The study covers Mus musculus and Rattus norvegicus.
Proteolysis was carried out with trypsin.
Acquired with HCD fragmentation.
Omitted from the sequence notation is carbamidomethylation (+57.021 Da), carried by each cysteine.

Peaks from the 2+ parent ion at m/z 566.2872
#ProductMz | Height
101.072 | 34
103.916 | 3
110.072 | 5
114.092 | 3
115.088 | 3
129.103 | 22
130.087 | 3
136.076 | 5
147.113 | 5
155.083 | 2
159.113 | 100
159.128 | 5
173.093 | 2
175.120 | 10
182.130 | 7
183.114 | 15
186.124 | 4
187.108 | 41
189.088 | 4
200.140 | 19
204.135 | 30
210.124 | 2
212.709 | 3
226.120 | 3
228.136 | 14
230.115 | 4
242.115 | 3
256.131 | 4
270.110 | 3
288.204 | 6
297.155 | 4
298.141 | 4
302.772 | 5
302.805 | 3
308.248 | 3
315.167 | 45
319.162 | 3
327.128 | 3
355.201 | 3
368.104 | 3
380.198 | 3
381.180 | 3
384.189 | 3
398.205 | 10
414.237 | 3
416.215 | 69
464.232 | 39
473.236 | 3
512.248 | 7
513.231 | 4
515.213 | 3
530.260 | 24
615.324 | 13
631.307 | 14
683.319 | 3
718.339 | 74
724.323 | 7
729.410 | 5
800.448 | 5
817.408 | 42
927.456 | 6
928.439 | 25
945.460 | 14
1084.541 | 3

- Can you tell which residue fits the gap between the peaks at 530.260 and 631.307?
  The peaks are 101.047 apart, matching threonine (T) with residue mass 101.048.

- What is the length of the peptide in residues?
  11 residues long.

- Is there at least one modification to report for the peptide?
  No modification to report.

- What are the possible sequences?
  SVQVSTNPDGK [confident, 99%]

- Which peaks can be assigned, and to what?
  147.113 [y1]; 204.135 [y2]; 319.162 [y3]; 416.215 [y4]; 530.260 [y5]; 631.307 [y6]; 718.339 [y7]; 817.408 [y8]; 945.460 [y9]; 473.236 [y9(2+)]; 187.108 [b2]; 315.167 [b3]; 414.237 [b4]; 928.439 [b9]; 129.103 [y1-18]; 130.087 [y1-17]; 186.124 [y2-18]; 398.205 [y4-18]; 512.248 [y5-18]; 513.231 [y5-17]; 927.456 [y9-18]; 464.232 [y9-18(2+)]; 297.155 [b3-18]; 298.141 [b3-17]; 159.113 [a2]; 189.088 [int. ST]; 200.140 [int. VQ-28]; 228.136 [int. VQ]; 270.110 [int. PDG]; 101.072 [imm Q]